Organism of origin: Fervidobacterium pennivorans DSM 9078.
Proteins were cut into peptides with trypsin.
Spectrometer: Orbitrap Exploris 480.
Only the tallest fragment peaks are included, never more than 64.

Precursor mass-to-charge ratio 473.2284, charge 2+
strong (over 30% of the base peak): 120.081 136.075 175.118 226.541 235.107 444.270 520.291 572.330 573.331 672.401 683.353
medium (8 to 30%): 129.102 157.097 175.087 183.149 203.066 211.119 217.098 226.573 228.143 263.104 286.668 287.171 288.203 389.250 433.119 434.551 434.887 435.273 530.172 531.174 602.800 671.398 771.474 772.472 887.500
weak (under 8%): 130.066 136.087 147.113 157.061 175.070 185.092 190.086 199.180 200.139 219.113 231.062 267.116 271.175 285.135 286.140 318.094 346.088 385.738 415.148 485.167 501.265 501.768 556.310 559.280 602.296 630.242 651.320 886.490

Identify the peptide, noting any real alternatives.
DFYMTLR, very likely, 95%

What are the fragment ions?
imm F (120.081), imm Y (136.075), y1 (175.118), a2 (235.107), b2 (263.104), y2-NH3 (271.175), y2 (288.203), y3 (389.250), y4 (520.291), y5 (683.353)

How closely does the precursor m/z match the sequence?
-0.4 ppm, based on a calculated m/z of 473.2286.

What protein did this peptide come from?
Glutamate--tRNA ligase (gltX, H9UAR2), residues 432 to 438.

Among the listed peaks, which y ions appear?
y1, y2, y3, y4 and y5.

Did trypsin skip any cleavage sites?
It has none.